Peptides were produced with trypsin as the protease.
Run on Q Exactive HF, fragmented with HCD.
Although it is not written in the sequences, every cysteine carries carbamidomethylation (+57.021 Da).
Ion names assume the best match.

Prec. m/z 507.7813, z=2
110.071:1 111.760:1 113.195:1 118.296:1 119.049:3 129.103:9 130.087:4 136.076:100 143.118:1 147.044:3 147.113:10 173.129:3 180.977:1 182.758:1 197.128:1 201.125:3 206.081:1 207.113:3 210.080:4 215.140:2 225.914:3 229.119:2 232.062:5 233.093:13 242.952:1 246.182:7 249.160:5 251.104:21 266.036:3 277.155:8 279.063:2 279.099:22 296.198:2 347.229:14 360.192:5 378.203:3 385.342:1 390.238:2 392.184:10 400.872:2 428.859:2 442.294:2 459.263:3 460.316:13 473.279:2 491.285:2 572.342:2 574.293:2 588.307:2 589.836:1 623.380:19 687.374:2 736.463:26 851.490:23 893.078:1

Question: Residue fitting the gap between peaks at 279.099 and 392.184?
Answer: It works out to 113.085, which fits leucine or isoleucine (L/I) (residue mass 113.084).

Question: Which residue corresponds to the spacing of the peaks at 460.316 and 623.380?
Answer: The difference is 163.064, which corresponds to tyrosine (Y), residue mass 163.063.

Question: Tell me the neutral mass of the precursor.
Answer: 1013.548 Da, i.e. (m/z − 1.00728) × 2.

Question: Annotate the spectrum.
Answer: 147.113 = y1 +K | 246.182 = y2 +V | 347.229 = y3 +T | 460.316 = y4 +I | 623.380 = y5 +Y | 736.463 = y6 +L | 851.490 = y7 +D | 279.099 = b2 +YD | 392.184 = b3 +L | 129.103 = y1-H2O | 130.087 = y1-NH3 | 251.104 = a2 | 173.129 = internal TV-CO | 197.128 = internal IT-H2O | 201.125 = internal TV | 215.140 = internal IT | 229.119 = internal DL | 249.160 = internal LY-CO | 277.155 = internal LY | 360.192 = internal YIT-H2O | 378.203 = internal YIT | 390.238 = internal LYI | 491.285 = internal LYIT | 136.076 = Imm-Y

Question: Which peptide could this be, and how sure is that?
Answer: YDLYITVK [0.99]

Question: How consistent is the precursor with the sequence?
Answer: Calculation gives m/z 507.7790, hence an error of +4.6 ppm.